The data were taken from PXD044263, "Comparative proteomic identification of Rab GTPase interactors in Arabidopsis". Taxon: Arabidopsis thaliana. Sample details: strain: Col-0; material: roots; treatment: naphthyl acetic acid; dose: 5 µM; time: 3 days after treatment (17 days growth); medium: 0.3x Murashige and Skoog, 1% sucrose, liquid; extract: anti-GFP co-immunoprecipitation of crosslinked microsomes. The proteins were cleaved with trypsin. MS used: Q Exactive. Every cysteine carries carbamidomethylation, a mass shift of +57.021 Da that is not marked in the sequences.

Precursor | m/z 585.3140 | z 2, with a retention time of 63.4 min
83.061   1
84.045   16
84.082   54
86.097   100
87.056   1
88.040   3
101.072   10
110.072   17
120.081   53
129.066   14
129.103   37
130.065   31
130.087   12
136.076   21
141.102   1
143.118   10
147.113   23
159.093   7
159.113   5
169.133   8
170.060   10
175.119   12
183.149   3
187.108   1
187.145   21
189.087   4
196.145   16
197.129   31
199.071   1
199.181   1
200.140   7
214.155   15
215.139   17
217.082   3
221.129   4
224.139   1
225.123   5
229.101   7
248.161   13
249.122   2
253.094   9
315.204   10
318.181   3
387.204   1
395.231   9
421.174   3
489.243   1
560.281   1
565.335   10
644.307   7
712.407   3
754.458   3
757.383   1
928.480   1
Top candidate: QIDTFGLFTK
Est. probability: 99%
Modified residues: none; Calculated monoisotopic mass: 1168.6128 Da; Intensity explained: 57%; Bond coverage: 6 of 9; Neutral mass: 1168.613 Da
Fragment ions: {"84.045": "imm Q-NH3", "84.082": "imm K-NH3", "86.097": "imm L/I", "88.040": "imm D", "101.072": "a1", "120.081": "imm F", "129.103": "y1-H2O", "130.087": "y1-NH3", "147.113": "y1", "214.155": "a2", "224.139": "b2-H2O", "225.123": "b2-NH3", "248.161": "y2", "318.181": "internal FGL", "395.231": "y3", "421.174": "internal DTFG", "565.335": "y5", "644.307": "b6-H2O", "712.407": "y6", "757.383": "b7-H2O", "928.480": "y8"}